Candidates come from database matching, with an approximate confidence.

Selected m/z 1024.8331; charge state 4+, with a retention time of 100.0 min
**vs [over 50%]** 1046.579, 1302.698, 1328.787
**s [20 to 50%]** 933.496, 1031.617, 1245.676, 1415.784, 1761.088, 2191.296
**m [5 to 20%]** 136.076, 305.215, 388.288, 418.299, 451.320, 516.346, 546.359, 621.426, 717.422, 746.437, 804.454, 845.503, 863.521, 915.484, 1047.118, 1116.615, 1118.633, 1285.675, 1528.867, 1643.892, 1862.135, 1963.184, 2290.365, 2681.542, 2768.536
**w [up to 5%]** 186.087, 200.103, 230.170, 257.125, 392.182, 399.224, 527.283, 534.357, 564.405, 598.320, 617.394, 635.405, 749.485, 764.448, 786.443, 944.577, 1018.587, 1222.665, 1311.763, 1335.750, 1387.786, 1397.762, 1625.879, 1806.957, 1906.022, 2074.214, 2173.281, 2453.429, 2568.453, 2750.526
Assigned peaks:
ion	m/z
b10	1302.698
y10	1328.787
b7	1046.579
b6	933.496
y7	1031.617
b11	1415.784
y15	2191.296
b9	1245.676
y11	1761.088
y1	451.320
y13	1963.184
y3	621.426
y12	1862.135
y5	863.521
y16	2290.365
b12	1528.867
int. TK(+304.21)-18	516.346
b4	717.422
cleaved tag	305.215
b6-18	915.484
b5	804.454
b13	1643.892
y19	2681.542
b2	546.359
b10-17	1285.675
Y immonium	136.076
b1	418.299
b20	2768.536
y10-17	1311.763
y4	749.485
y2	564.405
b20-18	2750.526
y18	2568.453
y14-18	2074.214
y15-18	2173.281
int. AQG	257.125
y17	2453.429
int. GILD	399.224
b5-18	786.443
b14	1806.957
a11	1387.786
int. ETTK(+304.21)	764.448
b13-18	1625.879
int. TTK(+304.21)	635.405
int. TTK(+304.21)-18	617.394
b11-18	1397.762
int. TK(+304.21)	534.357
a7	1018.587
int. LDY	392.182
int. QG	186.087
b15	1906.022
int. AQ	200.103
Candidate: (+304.21)-LQGNSEIAQGILDYVVETTK(+304.21)PISPANQGIK(+304.21)
Confidence: secure, 99%
Other candidates: nothing close
Calculated mass: 4095.3037 Da; Source protein: Krev interaction trapped protein 1 (Krit1, A6K277); Taxon: Rattus norvegicus; Observed mass: 4095.303 Da

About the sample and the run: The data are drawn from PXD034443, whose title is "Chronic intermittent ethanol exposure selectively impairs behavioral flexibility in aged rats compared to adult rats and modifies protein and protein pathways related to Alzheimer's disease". Taxon: Rattus norvegicus. Cleavage enzyme: trypsin. Mass spectrometer: Q Exactive HF.